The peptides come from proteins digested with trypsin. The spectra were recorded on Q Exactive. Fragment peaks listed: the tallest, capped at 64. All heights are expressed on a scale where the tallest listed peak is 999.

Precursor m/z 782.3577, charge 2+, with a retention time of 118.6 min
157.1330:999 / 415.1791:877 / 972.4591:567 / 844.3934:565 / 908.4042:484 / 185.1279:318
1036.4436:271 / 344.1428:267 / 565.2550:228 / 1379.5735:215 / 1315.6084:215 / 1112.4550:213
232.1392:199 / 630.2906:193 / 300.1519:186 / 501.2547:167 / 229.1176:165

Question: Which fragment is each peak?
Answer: 157.1330 [a2], 185.1279 [b2], 229.1176 [int(ID)], 232.1392 [y2], 300.1519 [b3], 344.1428 [int(IDD)], 415.1791 [b4], 501.2547 [y4-CH4SO], 565.2550 [y4], 630.2906 [y5-CH4SO], 844.3934 [y7-CH4SO], 908.4042 [y7], 1036.4436 [y8], 1379.5735 [y11]

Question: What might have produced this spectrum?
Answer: {"AIDDLQDVEWM(ox)GR": 0.95}

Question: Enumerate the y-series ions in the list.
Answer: y2, y4, y7, y8 and y11.